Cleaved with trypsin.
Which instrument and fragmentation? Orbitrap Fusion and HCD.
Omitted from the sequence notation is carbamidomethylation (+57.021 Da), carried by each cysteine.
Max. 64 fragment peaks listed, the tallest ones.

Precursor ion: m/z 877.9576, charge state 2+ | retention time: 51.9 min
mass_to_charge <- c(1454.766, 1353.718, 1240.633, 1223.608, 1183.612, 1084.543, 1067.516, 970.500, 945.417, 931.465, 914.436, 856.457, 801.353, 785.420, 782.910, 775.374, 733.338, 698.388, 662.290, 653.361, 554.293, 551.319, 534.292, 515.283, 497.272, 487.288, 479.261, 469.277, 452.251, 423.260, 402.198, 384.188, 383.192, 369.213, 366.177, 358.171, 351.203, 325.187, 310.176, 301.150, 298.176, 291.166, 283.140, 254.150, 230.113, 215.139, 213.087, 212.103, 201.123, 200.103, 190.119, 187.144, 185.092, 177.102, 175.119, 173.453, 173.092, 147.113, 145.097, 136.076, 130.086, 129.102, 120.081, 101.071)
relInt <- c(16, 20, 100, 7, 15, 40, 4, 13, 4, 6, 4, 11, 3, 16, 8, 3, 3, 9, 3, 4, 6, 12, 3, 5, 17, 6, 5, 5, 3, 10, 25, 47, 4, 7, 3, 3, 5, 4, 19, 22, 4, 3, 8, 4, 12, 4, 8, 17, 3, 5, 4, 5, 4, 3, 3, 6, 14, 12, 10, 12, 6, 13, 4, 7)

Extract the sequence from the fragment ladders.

The 2+ precursor at m/z 877.9576 corresponds to a neutral mass of 1753.901 Da.

The y ions, taken from the C-terminus, build up from water plus a proton (19.018):
y1 147.113: +128.095 = K
y2 310.176: +163.063 = Y
y3 423.260: +113.084 = L/I
y4 551.319: +128.059 = Q
y5 698.388: +147.069 = F
y7 856.457: +158.069 = possibly A + S, or G + T (order not shown)
y9 1084.543: +228.086 = possibly M + P, or N + N (order not shown)
y10 1183.612: +99.069 = V
y11 1240.633: +57.021 = G
y12 1353.718: +113.085 = L/I
y13 1454.766: +101.048 = T
Going from the last y ion to the whole peptide (MH+): 300.14 = possibly H + Y, or N + W (order not shown)

From a start of one proton (1.007), the b ions read from the N-terminal end:
b2 173.092: +172.085 = possibly A + T (order not shown)
b3 301.150: +128.058 = Q
b4 402.198: +101.048 = T
b5 515.283: +113.085 = L/I
b(n) 785.420: +270.137 = possibly N + R (order not shown)
b(n) 970.500: +185.080 = possibly A + N, or G + Q (order not shown)

Given the precursor mass, the b ion at 785.420 and the y ion at 1084.543 break bonds that are 114.05 apart: N
Given the precursor mass, the b ion at 785.420 and the y ion at 856.457 break bonds that are 114.04 apart: N
Given the precursor mass, the b ion at 970.500 and the y ion at 856.457 break bonds that are 71.04 apart: A
Given the precursor mass, the b ion at 970.500 and the y ion at 698.388 break bonds that are 87.03 apart: S

That gives [gap 172.085]QTLGVNNASFQLYK; these steps do not settle the rest. L = Leu or Ile.

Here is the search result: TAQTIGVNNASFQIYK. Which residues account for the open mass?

- TA: calculated 172.085, observed 172.085
Calculated mass 1753.900 Da; observed 1753.901 Da.

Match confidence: 0.99
Annotation: 147.113: y1 | 310.176: y2 | 423.260: y3 | 551.319: y4 | 698.388: y5 | 856.457: y7 | 1084.543: y9 | 1183.612: y10 | 1240.633: y11 | 1353.718: y12 | 1454.766: y13 | 173.092: b2 | 301.150: b3 | 402.198: b4 | 515.283: b5 | 785.420: b8 | 970.500: b10 | 129.102: y1-H2O | 130.086: y1-NH3 | 534.292: y4-NH3 | 1067.516: y9-NH3 | 1223.608: y11-NH3 | 782.910: y14-H2O++ | 283.140: b3-H2O | 384.188: b4-H2O | 497.272: b5-H2O | 554.293: b6-H2O | 653.361: b7-H2O | 145.097: a2 | 487.288: a5 | 187.144: int. TI-CO | 200.103: int. AQ | 212.103: int. QT-H2O | 215.139: int. TI | 230.113: int. QT | 101.071: Imm-Q | 120.081: Imm-F | 136.076: Imm-Y